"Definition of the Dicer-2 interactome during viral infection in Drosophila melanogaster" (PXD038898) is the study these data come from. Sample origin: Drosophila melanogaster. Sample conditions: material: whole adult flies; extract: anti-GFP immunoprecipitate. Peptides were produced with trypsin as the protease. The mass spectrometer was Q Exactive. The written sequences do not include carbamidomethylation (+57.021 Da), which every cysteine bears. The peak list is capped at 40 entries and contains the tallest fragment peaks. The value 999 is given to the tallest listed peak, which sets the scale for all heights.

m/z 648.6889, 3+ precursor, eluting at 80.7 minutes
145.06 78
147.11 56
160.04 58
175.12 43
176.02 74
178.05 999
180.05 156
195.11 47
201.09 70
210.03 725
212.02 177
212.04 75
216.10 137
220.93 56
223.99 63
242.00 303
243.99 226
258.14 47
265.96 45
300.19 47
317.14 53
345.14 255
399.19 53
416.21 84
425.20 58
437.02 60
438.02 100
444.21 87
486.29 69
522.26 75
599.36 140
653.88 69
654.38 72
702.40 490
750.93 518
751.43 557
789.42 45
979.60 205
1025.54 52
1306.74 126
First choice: SGAEVPPPTEPAVLPAAGKR 90%
Molecular formula: C86H142N24O27
Calculated mass: 1943.0476 Da
Backbone bonds with an ion: 9 of 19
Source protein: Protein SREK1IP1 (Dmel\CG3918, Q9W3Z5)
Position in protein: 71-90
Protein's organism: Drosophila melanogaster
Observed mass: 1943.045 Da
Interpreted peaks:
145.06 78 b2
147.11 56 ?
160.04 58 ?
175.12 43 y1
176.02 74 ?
178.05 999 ?
180.05 156 ?
195.11 47 ?
201.09 70 ?
210.03 725 ?
212.02 177 ?
212.04 75 ?
216.10 137 b3
220.93 56 ?
223.99 63 ?
242.00 303 ?
243.99 226 ?
258.14 47 ?
265.96 45 ?
300.19 47 y6(2+)
317.14 53 a4
345.14 255 b4
399.19 53 internal TEPA
416.21 84 a5
425.20 58 internal PPTE
437.02 60 ?
438.02 100 ?
444.21 87 b5
486.29 69 ?
522.26 75 internal PPPTE
599.36 140 y6
653.88 69 y13(2+)
654.38 72 y13(2+) M+1
702.40 490 y14(2+)
750.93 518 y15(2+)
751.43 557 y15(2+) M+1
789.42 45 ?
979.60 205 y10
1025.54 52 ?
1306.74 126 y13